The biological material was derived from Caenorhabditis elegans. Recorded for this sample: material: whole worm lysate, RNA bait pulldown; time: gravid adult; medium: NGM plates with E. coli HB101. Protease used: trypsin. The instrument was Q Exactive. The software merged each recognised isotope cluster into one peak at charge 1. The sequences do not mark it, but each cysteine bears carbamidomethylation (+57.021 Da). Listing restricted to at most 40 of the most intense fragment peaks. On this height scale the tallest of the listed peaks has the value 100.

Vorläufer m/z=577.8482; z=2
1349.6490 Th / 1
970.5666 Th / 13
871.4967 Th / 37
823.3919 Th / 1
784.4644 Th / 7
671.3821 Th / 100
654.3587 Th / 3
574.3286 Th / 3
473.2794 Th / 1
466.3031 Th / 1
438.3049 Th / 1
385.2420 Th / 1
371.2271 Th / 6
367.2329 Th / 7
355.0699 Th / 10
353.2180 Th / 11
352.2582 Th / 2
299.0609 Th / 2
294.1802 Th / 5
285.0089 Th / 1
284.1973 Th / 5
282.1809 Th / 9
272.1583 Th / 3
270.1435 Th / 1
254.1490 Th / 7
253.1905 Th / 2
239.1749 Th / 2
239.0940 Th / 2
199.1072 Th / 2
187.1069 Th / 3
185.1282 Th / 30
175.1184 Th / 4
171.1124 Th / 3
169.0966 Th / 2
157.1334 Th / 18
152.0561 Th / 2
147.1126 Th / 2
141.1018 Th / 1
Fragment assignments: 671.3821 y7+; 871.4967 y9+; 185.1282 b2+; 157.1334 a2+; 970.5666 y10+; 353.2180 b4-H2O+; 784.4644 y8+; 371.2271 b4+; 284.1973 b3+; 175.1184 y1+; 171.1124 internal GI; 654.3587 y7-NH3+; 574.3286 y6+; 187.1069 internal VS; 169.0966 internal VS-H2O; 199.1072 internal PT; 473.2794 y5+; 466.3031 b5-H2O+
Assignment: ALVSLPTGAGIR (confidence 0.99)
Monoisotopic mass: 1153.6819 Da
Error: -0.1 ppm
Cleavages seen: 7 of 11
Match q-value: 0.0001
From protein: Small ribosomal subunit protein eS4 (rps-4, Q9N3X2)
Residues: 233-244
Protein's organism: Caenorhabditis elegans
Observed mass: 1153.682 Da